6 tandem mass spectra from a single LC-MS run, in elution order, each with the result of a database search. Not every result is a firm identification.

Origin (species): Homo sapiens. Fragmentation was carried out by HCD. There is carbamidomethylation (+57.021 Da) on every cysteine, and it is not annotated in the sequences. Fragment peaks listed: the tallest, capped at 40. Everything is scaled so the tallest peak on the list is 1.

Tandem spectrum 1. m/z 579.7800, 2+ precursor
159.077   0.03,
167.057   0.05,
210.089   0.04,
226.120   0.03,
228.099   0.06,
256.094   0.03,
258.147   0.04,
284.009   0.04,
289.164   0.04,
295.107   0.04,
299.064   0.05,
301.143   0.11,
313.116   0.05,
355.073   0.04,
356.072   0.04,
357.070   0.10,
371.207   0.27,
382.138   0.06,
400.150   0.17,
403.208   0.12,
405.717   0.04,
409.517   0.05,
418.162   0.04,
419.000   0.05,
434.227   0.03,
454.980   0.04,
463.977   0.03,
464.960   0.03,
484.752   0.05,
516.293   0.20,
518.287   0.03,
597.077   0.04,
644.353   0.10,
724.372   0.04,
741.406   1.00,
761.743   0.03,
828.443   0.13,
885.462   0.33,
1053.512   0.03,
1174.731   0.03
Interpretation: DGTGSPQLNNR
Probability: 0.90
From protein: Beta-arrestin-1 (ARRB1, P49407)
Protein positions: 408-418
Organism: Homo sapiens
Residues the ladder does not order: D1-T3, N10-R11
Peak identities: GT internal (159.077), PQ internal (226.120), b3-H2O (256.094), y2 (289.164), b4-H2O (313.116), y6(2+) (371.207), b5-H2O (400.150), y3 (403.208), y7-H2O(2+) (405.717), b5 (418.162), y8-H2O(2+) (434.227), y9-H2O(2+) (484.752), y4 (516.293), y5 (644.353), y6 (741.406), y7 (828.443), y8 (885.462)

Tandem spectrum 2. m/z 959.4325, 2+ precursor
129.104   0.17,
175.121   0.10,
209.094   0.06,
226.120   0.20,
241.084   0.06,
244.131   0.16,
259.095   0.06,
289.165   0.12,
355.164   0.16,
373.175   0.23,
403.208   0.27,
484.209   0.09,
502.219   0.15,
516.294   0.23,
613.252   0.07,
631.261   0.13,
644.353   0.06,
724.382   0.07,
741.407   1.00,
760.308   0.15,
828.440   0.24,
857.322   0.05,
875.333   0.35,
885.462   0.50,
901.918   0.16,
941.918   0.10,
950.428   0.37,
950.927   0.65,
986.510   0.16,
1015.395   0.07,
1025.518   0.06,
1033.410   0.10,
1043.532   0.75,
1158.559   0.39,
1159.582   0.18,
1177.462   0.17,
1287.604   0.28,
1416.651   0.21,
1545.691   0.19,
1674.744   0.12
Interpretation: DKEEEEDGTGSPQLNNR
Probability: 0.99
From protein: Beta-arrestin-1 (ARRB1, P49407)
Protein positions: 402-418
Organism: Homo sapiens
Residues the ladder does not order: none
Peak identities: y1 (175.121), b2-H2O (226.120), EE-H2O internal (241.084), b2 (244.131), EE internal (259.095), y2 (289.165), b3-H2O (355.164), b3 (373.175), y3 (403.208), b4-H2O (484.209), b4 (502.219), y4 (516.294), b5-H2O (613.252), b5 (631.261), y5 (644.353), y6-NH3 (724.382), y6 (741.407), b6 (760.308), y7 (828.440), b7-H2O (857.322), b7 (875.333), y8 (885.462), y16(2+) (901.918), p-H2O(2+) (950.428), p-NH3(2+) (950.927), y9 (986.510), b9-H2O (1015.395), y10-H2O (1025.518), b9 (1033.410), y10 (1043.532), y11 (1158.559), b11 (1177.462), y12 (1287.604), y13 (1416.651), y14 (1545.691), y15 (1674.744)

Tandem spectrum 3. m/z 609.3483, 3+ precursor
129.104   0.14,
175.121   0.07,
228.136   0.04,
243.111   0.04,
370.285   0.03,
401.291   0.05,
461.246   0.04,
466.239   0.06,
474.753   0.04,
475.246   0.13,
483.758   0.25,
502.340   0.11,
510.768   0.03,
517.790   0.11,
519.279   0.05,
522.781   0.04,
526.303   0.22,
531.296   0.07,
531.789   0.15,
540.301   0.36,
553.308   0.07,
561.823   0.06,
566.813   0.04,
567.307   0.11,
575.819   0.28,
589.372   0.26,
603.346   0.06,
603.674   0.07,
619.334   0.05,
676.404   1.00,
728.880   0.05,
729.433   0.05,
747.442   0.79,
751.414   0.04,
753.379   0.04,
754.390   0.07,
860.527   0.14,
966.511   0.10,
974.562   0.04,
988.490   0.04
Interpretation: KLKHEDTNLASSTIIR
Probability: 0.50
Could also be: KLKHEDTNLASSTLLR (prob. 0.50)
Peak identities, taking the likeliest candidate: y1 (175.121), NL internal (228.136), b3 (370.285), y3 (401.291), b8-H2O(2+) (474.753), b8-NH3(2+) (475.246), b8(2+) (483.758), y4 (502.340), b9-H2O(2+) (531.296), b9-NH3(2+) (531.789), b9(2+) (540.301), b10-H2O(2+) (566.813), b10-NH3(2+) (567.307), b10(2+) (575.819), y5 (589.372), p-H2O(3+) (603.346), p-NH3(3+) (603.674), b11(2+) (619.334), y6 (676.404), y13(2+) (728.880), y7-H2O (729.433), y7 (747.442), b6 (751.414), y8 (860.527), b8 (966.511)

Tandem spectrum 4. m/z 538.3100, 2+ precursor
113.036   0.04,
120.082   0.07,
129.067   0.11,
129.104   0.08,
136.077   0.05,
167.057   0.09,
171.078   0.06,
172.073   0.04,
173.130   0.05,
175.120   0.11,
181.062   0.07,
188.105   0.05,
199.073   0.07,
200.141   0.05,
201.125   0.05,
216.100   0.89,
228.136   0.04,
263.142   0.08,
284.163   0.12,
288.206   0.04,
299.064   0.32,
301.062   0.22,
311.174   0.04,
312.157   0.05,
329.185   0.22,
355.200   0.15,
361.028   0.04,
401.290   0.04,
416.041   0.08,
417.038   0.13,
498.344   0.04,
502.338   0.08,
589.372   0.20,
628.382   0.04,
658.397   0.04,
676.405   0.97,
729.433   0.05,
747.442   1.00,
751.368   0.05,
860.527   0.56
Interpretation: TNLASSTLLR
Probability: 0.45
Could also be: TNLASSTIIR (prob. 0.45)
Peak identities, taking the likeliest candidate: y1 (175.120), a2 (188.105), b2-NH3 (199.073), NL-CO internal (200.141), b2 (216.100), NL internal (228.136), y2 (288.206), b3-H2O (311.174), b3-NH3 (312.157), b3 (329.185), y3 (401.290), y4 (502.338), y5 (589.372), y6-H2O (658.397), y6 (676.405), y7-H2O (729.433), y7 (747.442), y8 (860.527)

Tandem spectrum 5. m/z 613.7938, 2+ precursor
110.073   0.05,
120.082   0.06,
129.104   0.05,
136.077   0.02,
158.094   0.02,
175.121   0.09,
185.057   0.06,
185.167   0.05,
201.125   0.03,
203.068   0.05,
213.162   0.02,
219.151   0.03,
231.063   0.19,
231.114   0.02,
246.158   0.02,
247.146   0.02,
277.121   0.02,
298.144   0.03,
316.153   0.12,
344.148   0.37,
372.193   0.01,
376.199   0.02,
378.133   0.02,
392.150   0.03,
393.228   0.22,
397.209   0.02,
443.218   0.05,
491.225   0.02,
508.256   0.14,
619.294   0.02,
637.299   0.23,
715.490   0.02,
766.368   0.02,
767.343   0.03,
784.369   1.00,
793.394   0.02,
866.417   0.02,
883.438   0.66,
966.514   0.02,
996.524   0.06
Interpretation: DDIVFEDFAR
Probability: 0.99
Residues the ladder does not order: none
Peak identities: immonium F (120.082), y1-NH3 (158.094), y1 (175.121), IV-CO internal (185.167), a2 (203.068), IV internal (213.162), VF-CO internal (219.151), b2 (231.063), y2 (246.158), VF internal (247.146), FE internal (277.121), a3 (316.153), b3 (344.148), y3-NH3 (376.199), FED internal (392.150), y3 (393.228), b4 (443.218), y4-NH3 (491.225), y4 (508.256), y5-H2O (619.294), y5 (637.299), y6-NH3 (767.343), y6 (784.369), y7-NH3 (866.417), y7 (883.438), y8 (996.524)

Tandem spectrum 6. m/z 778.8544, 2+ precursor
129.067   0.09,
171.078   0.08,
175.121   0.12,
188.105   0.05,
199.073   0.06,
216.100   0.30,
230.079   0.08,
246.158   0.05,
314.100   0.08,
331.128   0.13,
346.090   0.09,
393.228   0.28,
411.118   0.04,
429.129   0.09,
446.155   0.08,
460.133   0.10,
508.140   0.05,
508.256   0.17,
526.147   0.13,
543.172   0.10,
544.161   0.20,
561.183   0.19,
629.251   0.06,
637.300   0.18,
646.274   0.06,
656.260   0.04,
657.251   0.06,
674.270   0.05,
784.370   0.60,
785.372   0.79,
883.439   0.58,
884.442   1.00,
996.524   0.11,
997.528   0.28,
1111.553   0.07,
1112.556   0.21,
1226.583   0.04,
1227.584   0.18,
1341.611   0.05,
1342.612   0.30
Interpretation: TNDDDIVFEDFAR
Probability: 0.99
From protein: Beta-arrestin-1 (ARRB1, P49407)
Protein positions: 381-393
Organism: Homo sapiens
Residues the ladder does not order: T1-N2
Peak identities: y1 (175.121), a2 (188.105), b2-NH3 (199.073), b2 (216.100), ND internal (230.079), y2 (246.158), b3-NH3 (314.100), b3 (331.128), DDD internal (346.090), y3 (393.228), b4-NH3 (429.129), b4 (446.155), NDDD internal (460.133), y4 (508.256), b5-H2O (543.172), b5-NH3 (544.161), b5 (561.183), y5 (637.300), a6 (646.274), b6-H2O (656.260), b6 (674.270), y6 (784.370), y7 (883.439), y8 (996.524), y9 (1111.553), y10 (1226.583), y11 (1341.611)